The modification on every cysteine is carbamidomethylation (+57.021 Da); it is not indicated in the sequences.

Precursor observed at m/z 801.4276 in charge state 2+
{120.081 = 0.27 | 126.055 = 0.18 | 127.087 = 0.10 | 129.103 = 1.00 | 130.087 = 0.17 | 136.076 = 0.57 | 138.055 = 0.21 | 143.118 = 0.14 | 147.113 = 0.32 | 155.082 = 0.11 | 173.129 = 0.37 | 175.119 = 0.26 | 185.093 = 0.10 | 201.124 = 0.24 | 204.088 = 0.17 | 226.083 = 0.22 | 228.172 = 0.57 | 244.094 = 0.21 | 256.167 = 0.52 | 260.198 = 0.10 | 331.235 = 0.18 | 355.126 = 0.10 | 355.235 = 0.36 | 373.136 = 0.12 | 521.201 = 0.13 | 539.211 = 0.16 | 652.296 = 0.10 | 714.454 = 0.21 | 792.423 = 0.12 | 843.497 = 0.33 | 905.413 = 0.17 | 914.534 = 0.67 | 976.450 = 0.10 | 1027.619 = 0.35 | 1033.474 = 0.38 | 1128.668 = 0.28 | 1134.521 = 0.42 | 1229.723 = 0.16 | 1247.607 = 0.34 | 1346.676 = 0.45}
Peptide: ENETTLAEAQALAIK (confidence 99%)
PTMs: none | Molecular formula: C68H116N18O26 | Monoisotopic mass: 1600.8308 Da | Precursor error: +6.1 ppm | Bonds covered: 10 of 14 | Precursor neutral mass: 1600.841 Da | Stretches of unproven order: E1-N2, A9-L12
Peaks accounted for:
m/z 129.103: y1-H2O
m/z 130.087: y1-NH3
m/z 147.113: y1
m/z 226.083: b2-H2O
m/z 244.094: b2
m/z 256.167: ALA internal
m/z 260.198: y2
m/z 331.235: y3
m/z 355.126: b3-H2O
m/z 373.136: b3
m/z 714.454: y7
m/z 792.423: precursor-H2O²⁺
m/z 843.497: y8
m/z 914.534: y9
m/z 1027.619: y10
m/z 1128.668: y11
m/z 1229.723: y12

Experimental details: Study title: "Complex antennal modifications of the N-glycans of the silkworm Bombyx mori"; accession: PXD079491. The sample under study is from Bombyx mori. The study characterises the N-glycome and N-glycoproteome of the silkworm Bombyx mori larvae and pupae, including virus-susceptible and virus-resistant strains, and finds glucuronylated and phosphorylcholine-modified glycans. The deposited run is a HILIC-enriched tryptic glycopeptide sample used to identify which proteins carry these glycans. Recorded for this sample: extract: HILIC glycopeptide enrichment, trypsin in-solution digest. Peptides were produced with trypsin as the protease. MS instrument: Q Exactive HF | fragmentation: HCD.